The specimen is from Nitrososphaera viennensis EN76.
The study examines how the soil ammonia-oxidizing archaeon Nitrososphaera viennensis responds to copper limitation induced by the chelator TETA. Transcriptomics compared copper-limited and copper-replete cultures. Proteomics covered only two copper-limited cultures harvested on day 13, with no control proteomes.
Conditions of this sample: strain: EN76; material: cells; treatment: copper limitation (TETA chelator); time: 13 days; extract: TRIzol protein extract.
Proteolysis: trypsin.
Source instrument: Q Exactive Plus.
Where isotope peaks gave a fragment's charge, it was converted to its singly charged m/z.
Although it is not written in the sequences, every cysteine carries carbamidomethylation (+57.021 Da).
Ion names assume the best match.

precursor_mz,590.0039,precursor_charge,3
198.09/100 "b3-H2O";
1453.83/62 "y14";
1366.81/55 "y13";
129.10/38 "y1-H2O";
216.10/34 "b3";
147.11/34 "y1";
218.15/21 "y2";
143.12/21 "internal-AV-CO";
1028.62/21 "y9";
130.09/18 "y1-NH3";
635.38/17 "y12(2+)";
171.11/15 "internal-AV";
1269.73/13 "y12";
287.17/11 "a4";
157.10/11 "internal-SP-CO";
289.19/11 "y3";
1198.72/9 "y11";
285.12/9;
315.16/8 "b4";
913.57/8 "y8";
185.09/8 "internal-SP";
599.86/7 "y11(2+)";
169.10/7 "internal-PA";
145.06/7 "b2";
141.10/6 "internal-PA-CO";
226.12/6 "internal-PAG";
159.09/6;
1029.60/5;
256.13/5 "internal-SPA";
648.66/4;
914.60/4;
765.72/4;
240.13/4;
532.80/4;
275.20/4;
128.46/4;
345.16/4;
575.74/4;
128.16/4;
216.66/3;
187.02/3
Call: GSAVSPAGLDLERLLAAK [firm, 99%]
Mods: none; Elemental formula: C77H134N22O25; Calculated mass: 1766.9890 Da; Error: +0.5 ppm; Share of listed intensity explained: 89%; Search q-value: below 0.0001; Protein match: Homoserine dehydrogenase (hom, A0A060HGK4); Species: Nitrososphaera viennensis; Order taken from the database: G1-S2, G8-L9, L11-L15